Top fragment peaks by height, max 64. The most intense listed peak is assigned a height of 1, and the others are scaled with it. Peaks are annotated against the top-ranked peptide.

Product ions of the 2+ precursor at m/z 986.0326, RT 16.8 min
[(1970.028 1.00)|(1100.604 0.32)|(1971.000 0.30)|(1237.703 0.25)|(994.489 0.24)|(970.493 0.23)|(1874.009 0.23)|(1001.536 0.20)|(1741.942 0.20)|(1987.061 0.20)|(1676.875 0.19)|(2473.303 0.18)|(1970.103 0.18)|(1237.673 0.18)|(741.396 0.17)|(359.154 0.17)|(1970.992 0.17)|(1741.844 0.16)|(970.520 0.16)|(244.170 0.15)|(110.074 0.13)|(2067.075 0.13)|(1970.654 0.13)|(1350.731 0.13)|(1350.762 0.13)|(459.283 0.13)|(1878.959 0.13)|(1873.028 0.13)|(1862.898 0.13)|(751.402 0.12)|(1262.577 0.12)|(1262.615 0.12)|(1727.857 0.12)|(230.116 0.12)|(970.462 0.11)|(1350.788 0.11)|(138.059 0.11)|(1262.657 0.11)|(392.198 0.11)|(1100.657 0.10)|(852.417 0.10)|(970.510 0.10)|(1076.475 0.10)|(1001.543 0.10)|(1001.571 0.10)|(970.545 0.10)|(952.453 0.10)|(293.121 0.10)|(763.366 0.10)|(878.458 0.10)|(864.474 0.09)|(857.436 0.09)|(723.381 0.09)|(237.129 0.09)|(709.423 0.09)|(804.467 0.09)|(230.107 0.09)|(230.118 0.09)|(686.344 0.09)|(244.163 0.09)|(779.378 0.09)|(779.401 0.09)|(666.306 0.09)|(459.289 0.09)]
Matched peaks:
244.16  y2
459.29  y4
709.42  y6
1001.54  y8
1100.60  y9
1237.67  y10
1350.76  y11
1741.94  y14
230.12  b2
359.15  b3
970.49  b8
1262.62  b10
1727.86  b14
864.47  b14(2+)
952.45  b8-18
110.07  imm(H)
Top hit: TQEYVLHVYEHLSKPK
Confidence: 0.99
Mods: none | Elemental formula: C91H139N23O26 | Calculated mass: 1970.0262 Da | Matched intensity: 24% | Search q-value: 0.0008 | Species: Homo sapiens | Precursor neutral mass: 1970.051 Da

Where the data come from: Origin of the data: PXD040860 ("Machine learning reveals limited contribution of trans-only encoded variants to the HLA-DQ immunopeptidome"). Species: Homo sapiens. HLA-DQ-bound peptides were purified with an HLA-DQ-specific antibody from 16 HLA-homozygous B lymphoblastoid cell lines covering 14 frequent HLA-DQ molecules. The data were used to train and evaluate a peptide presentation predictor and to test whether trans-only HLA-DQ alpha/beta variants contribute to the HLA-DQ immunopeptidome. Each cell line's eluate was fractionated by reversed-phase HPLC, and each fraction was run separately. The peptides were not produced by a protease digestion step. Run on TripleTOF 5600.